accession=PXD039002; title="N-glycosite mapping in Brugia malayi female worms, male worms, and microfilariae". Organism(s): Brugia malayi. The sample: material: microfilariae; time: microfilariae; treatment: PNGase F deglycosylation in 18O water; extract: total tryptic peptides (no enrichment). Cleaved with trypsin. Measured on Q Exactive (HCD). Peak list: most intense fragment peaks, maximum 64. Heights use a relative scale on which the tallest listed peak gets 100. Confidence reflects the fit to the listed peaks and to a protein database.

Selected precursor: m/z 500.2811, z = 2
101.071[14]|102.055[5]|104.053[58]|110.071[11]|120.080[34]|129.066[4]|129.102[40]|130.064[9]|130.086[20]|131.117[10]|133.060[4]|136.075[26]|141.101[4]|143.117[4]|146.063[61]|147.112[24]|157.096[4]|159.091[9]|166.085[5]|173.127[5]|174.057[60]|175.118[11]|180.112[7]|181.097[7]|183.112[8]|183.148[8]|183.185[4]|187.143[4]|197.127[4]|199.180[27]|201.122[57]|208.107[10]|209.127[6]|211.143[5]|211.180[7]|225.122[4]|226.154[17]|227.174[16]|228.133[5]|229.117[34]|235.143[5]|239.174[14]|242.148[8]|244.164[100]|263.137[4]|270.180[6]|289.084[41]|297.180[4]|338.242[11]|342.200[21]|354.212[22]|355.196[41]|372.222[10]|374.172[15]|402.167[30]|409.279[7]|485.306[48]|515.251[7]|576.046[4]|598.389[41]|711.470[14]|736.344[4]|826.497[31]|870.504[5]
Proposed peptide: (ac)-MDLLIQPK
ID confidence: 99%
Also possible: none found
Share of listed intensity explained: 75%
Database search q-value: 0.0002
Neutral mass: 998.548 Da
Ion assignments: Q immonium (101.07), M immonium (104.05), y1-18 (129.10), y1-17 (130.09), a1 (146.06), y1 (147.11), b1 (174.06), internal LL-28 (199.18), internal DL-28 (201.12), y2-18 (226.15), internal LL (227.17), internal DL (229.12), internal IQ (242.15), y2 (244.16), b2 (289.08), internal DLL (342.20), y3-18 (354.21), y3-17 (355.20), y3 (372.22), a3 (374.17), b3 (402.17), y4 (485.31), b4 (515.25), y5 (598.39), y6 (711.47), y7 (826.50)